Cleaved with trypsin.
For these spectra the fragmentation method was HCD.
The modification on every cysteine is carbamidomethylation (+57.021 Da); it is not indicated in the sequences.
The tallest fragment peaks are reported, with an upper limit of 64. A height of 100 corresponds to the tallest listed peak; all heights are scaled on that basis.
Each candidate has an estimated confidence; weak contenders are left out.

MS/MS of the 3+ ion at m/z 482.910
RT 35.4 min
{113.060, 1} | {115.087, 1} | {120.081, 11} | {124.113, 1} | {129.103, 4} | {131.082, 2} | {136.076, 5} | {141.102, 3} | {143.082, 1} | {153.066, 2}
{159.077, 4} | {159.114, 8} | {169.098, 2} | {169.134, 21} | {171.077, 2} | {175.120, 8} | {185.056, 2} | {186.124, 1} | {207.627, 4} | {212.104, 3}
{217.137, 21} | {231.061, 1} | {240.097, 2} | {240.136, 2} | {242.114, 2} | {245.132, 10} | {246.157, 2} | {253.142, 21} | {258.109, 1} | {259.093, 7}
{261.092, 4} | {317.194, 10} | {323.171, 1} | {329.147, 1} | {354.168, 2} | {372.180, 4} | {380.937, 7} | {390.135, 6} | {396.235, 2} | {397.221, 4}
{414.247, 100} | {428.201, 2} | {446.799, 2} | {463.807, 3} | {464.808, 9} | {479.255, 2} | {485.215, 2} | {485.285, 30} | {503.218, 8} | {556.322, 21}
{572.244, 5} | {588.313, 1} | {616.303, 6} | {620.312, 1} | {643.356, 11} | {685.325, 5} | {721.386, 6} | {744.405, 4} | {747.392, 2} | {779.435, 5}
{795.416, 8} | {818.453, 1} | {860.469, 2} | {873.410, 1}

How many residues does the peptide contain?
It has 14 residues.

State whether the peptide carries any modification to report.
Negative.

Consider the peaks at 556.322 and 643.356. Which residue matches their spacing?
Between the peaks lies a gap of 87.034, matching serine (S), for which the residue mass is 87.032.

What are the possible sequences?
* LMEEISTSAAPAAR (confidence 0.90)

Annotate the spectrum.
115.087: internal-AA-CO; 131.082: internal-SA-CO; 141.102: internal-AP-CO; 143.082: internal-AA; 159.077: internal-SA; 169.098: internal-AP; 175.120: y(1); 207.627: y(4)++; 217.137: a(2); 240.136: internal-AAP; 245.132: b(2); 246.157: y(2); 259.093: internal-EE; 261.092: internal-ME; 317.194: y(3); 354.168: internal-EEI-H2O; 372.180: internal-EEI; 390.135: internal-MEE; 396.235: y(4)-H2O; 397.221: y(4)-NH3; 414.247: y(4); 485.285: y(5); 503.218: b(4); 556.322: y(6); 616.303: b(5); 643.356: y(7); 685.325: b(6)-H2O; 744.405: y(8); 873.410: b(8)-H2O

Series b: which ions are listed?
b2, b4 and b5.

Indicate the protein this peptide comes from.
E1A-binding protein p400 (EP400, Q96L91), residues 1439 to 1452.

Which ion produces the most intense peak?
At m/z 414.247 the ion is y(4), which denotes the last 4 residues (PAAR), charge 1+.

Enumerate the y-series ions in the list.
y1, y2, y3, y4, y5, y6, y7 and y8.